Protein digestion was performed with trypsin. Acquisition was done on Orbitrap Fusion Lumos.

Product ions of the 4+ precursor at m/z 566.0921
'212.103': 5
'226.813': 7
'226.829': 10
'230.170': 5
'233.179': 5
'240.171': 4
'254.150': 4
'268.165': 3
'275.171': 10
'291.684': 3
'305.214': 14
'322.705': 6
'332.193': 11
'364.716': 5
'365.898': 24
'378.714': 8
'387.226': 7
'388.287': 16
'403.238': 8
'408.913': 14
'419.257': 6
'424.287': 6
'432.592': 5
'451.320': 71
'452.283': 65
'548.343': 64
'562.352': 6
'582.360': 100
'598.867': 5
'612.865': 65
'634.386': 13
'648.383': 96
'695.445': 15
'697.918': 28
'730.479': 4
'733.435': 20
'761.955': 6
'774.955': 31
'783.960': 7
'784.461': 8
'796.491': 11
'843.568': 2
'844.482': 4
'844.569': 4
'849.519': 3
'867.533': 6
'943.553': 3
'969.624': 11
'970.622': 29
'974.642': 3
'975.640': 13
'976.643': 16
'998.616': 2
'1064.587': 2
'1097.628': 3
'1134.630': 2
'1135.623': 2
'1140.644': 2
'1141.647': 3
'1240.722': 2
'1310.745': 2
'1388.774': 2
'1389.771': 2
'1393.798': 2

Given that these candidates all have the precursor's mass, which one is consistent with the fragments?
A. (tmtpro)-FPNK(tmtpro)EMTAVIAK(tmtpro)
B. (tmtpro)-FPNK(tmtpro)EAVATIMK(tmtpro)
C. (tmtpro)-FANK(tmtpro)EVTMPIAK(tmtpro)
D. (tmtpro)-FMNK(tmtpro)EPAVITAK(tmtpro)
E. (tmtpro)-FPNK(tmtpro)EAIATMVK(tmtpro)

(tmtpro)-FPNK(tmtpro)EAVATIMK(tmtpro), choice B. In terms of matched b and y ions, the counts are 4 for A, 13 for B, 2 for C, 2 for D and 5 for E.

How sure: 99%
Identified fragments: 212.103 internal PN, 291.684 y(2)^2+, 305.214 intact tag, 424.287 a(1), 451.320 y(1), 452.283 b(1), 548.343 b(4)^2+, 562.352 internal K(tmtpro)E, 582.360 y(2), 612.865 b(5)^2+, 648.383 b(6)^2+, 695.445 y(3), 697.918 b(7)^2+, 733.435 b(8)^2+, 774.955 b(9)-H2O^2+, 783.960 b(9)^2+, 784.461 b(9)^2+ M+1, 796.491 y(4), 844.482 internal PNK(tmtpro)EA, 849.519 y(5)-H2O, 867.533 y(5), 943.553 internal PNK(tmtpro)EAV